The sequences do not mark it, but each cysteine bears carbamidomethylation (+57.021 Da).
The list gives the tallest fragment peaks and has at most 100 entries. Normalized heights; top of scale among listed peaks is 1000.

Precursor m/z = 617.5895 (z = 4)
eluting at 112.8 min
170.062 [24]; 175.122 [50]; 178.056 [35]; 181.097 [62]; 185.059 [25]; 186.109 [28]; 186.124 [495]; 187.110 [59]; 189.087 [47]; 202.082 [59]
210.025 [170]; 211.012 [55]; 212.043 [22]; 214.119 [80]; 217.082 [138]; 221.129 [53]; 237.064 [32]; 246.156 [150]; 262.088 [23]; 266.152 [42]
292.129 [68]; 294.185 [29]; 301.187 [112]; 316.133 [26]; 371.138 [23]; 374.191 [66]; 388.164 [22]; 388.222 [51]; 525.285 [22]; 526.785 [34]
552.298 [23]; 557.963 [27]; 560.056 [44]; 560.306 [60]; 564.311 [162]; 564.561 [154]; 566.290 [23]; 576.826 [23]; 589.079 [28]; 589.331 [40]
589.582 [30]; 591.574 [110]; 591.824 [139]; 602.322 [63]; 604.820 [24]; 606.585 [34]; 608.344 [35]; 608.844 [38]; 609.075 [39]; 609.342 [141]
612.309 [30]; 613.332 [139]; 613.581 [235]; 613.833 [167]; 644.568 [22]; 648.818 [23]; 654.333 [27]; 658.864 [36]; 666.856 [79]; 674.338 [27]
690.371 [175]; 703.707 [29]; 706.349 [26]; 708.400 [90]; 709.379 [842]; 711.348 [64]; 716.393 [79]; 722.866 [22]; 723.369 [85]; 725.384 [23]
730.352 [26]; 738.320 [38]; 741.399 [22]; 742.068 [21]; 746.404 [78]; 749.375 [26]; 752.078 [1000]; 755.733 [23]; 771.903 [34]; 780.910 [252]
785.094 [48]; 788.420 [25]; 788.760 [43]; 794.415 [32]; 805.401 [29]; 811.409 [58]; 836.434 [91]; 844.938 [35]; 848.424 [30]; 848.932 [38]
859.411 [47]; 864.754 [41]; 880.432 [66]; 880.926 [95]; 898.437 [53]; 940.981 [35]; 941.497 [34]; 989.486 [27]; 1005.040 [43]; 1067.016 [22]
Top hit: NVKGPVREGDVLTLLESEREAR [confident]
Modified residues: none; Elemental formula: C104H179N33O36; Calculated mass: 2466.3190 Da; Backbone bonds with an ion: 12 of 21; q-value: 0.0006; Species: Homo sapiens; Measured neutral mass: 2466.329 Da; Stretches of unproven order: P5-E8, G9-D10, T13-E16, S17-E18, R19-E20
Explained peaks:
175.122: y1
186.124: a2
189.087: internal ES-CO
214.119: b2
217.082: internal ES
246.156: y2
266.152: y4^2+
374.191: y6^2+
526.785: b10^2+
564.311: y20^4+
564.561: y20^4+ M+1
589.079: y21^4+
589.331: y21^4+ M+1
589.582: y21^4+ M+2
602.322: y10^2+
613.332: precursor-NH3^4+
613.581: precursor-NH3^4+ M+1
613.833: precursor-NH3^4+ M+2
658.864: y11^2+
690.371: y18^3+
708.400: y12^2+
709.379: y19^3+
730.352: y6-NH3
741.399: b20^3+
752.078: y20^3+
785.094: y21^3+
794.415: y14^2+
Apparently also in the isolation window: SNWEAGNTFTCSVLHEGLHNHHTEKSLSHSPGK (6+, m/z 617.29): b2 202.082, y3 301.187, b3 388.164, y4 388.222, y6 612.309

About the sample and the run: The study's record names Homo sapiens and Mus musculus. The protease here was trypsin. The instrument in this experiment was Q Exactive.